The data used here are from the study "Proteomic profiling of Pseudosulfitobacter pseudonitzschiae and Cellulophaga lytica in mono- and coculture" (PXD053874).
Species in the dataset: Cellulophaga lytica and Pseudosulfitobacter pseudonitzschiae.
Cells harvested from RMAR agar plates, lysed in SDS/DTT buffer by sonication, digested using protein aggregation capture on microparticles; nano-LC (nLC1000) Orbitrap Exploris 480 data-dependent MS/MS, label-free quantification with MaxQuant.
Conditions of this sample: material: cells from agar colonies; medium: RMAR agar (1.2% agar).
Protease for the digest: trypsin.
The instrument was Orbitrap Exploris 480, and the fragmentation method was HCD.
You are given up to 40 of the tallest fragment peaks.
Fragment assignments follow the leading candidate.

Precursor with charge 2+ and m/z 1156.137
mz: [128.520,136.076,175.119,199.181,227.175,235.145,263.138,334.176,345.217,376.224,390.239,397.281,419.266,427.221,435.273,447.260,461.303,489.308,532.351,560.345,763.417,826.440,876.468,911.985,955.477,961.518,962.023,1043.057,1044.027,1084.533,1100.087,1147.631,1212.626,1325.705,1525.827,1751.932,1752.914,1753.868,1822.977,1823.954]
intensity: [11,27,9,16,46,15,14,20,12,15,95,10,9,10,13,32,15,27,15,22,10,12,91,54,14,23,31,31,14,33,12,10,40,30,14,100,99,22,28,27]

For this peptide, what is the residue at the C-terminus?
The residue is arginine (R).

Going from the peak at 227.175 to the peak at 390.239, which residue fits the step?
The difference is 163.064, which corresponds to tyrosine (Y), residue mass 163.063.

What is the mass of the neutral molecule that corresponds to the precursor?
Mass (neutral) 2310.259 Da, computed as (m/z − 1.00728) × 2.

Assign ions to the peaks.
175.119 y(1); 435.273 y(3); 826.440 y(6); 1084.533 y(8); 1212.626 y(9); 1325.705 y(10); 1525.827 y(12); 763.417 y(12)²⁺; 1751.932 y(14); 876.468 y(14)²⁺; 911.985 y(15)²⁺; 961.518 y(16)²⁺; 1043.057 y(17)²⁺; 227.175 b(2); 390.239 b(3); 489.308 b(4); 560.345 b(5); 199.181 a(2); 532.351 a(5); 1147.631 precursor-NH3²⁺; 235.145 internal YV-CO; 263.138 internal YV; 334.176 internal YVA; 376.224 internal LYV; 427.221 internal PESL; 447.260 internal LYVA; 136.076 immonium Y; 962.023 y(16)²⁺+i

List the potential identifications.
LLYVAPESLIKEEYVEFLR [high]

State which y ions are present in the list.
y1, y3, y6, y8, y9, y10, y12, y14, y15, y16 and y17.

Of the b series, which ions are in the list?
b2, b3, b4 and b5.

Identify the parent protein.
DNA helicase RecQ (Celly_0030, F0RFC3, Cellulophaga lytica), residues 116 to 134.

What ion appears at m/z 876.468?
m/z 876.468 is y(14)²⁺: the last 14 residues (PESLIKEEYVEFLR), charge 2+.